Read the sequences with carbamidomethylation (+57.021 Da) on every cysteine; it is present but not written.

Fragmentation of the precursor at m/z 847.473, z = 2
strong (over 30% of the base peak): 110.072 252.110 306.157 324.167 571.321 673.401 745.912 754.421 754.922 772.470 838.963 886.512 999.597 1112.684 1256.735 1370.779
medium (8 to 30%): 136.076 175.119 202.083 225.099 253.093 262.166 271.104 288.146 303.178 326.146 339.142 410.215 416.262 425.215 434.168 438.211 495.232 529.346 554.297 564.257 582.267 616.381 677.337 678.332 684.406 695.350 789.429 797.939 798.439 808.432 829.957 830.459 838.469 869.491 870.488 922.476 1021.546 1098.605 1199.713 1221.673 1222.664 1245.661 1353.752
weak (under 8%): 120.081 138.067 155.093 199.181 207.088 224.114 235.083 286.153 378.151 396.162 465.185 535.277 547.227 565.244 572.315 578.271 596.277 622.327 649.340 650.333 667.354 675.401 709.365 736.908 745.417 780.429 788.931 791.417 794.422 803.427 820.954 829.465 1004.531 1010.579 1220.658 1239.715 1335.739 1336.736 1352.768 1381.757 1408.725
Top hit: VSHNGSLINVGSLLQR
Confidence: 0.99
Competing matches: none close
Chemical formula: C72H124N24O23; Calculated monoisotopic mass: 1692.9271 Da; Bond coverage: 15 of 15; Protein: Cell cycle and apoptosis regulator protein 2 (CCAR2, Q8N163); Residues: 803-818; Protein's organism: Homo sapiens; Measured neutral mass: 1692.931 Da; Residues whose order the peaks leave open: none
Fragment matches: 110.072 [immonium H], 175.119 [y1], 207.088 [internal-SH-H2O], 224.114 [internal-HN-CO], 225.099 [internal-SH], 252.110 [internal-HN], 286.153 [y2-NH3], 303.178 [y2], 306.157 [b3-H2O], 324.167 [b3], 339.142 [internal-SHN], 396.162 [internal-SHNG], 410.215 [a4], 416.262 [y3], 438.211 [b4], 495.232 [b5], 529.346 [y4], 564.257 [b6-H2O], 582.267 [b6], 616.381 [y5], 667.354 [a7], 673.401 [y6], 677.337 [b7-H2O], 695.350 [b7], 745.417 [y14-H2O^2], 745.912 [y14-NH3^2], 754.421 [y14^2], 754.922 [y14^2 13C], 772.470 [y7], 788.931 [y15-H2O^2], 789.429 [y15-NH3^2], 797.939 [y15^2], 798.439 [y15^2 13C], 808.432 [b8], 838.469 [precursor-H2O^2], 838.963 [precursor-NH3^2], 869.491 [y8-NH3], 886.512 [y8], 922.476 [b9], 999.597 [y9], 1021.546 [b10], 1112.684 [y10], 1199.713 [y11], 1239.715 [y12-NH3], 1256.735 [y12], 1352.768 [y13-H2O], 1353.752 [y13-NH3], 1370.779 [y13]

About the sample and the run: The sample was taken from Homo sapiens. Tandem mass spectra were obtained by HCD.